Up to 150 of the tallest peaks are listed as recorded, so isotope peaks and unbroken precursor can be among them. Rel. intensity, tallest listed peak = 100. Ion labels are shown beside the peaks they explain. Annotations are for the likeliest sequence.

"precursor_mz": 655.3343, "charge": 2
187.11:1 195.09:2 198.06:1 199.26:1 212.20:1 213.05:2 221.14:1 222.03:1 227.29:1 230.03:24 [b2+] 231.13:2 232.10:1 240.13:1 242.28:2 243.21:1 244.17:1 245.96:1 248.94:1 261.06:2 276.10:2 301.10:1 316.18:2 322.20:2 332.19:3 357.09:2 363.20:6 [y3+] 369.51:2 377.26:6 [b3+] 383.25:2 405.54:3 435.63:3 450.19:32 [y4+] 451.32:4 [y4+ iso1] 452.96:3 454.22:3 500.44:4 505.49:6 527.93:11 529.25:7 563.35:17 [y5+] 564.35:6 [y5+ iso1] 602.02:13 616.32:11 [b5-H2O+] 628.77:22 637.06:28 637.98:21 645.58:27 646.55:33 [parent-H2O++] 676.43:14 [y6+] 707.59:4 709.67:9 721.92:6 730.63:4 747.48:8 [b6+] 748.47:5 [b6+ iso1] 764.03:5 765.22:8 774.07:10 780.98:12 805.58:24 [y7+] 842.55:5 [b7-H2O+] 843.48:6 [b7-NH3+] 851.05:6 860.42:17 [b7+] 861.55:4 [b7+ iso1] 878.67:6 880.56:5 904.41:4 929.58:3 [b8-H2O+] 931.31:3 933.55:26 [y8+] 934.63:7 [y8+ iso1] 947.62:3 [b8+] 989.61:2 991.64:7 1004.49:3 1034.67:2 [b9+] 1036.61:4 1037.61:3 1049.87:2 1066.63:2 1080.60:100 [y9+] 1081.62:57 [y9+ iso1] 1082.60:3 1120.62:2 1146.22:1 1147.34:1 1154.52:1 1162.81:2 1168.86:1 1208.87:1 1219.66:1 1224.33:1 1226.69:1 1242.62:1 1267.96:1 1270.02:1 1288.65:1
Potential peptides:
1. TQFQEIISST(+27.99)K - medium, 75%
2. TQFQEIISS(+27.99)TK - very low, 15%
Observed mass: 1308.654 Da

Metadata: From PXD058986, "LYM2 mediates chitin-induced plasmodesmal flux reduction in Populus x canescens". Derived from Populus tremula x Populus alba. Recorded for this sample: strain: INRA 717-1B4; material: leaf; extract: chitin bead affinity pull-down, SDS-PAGE gel slice in-gel tryptic digest. Cleavage enzyme: trypsin. What were the spectra measured on? LTQ Orbitrap Velos. Fragment tolerance: 0.5 m/z.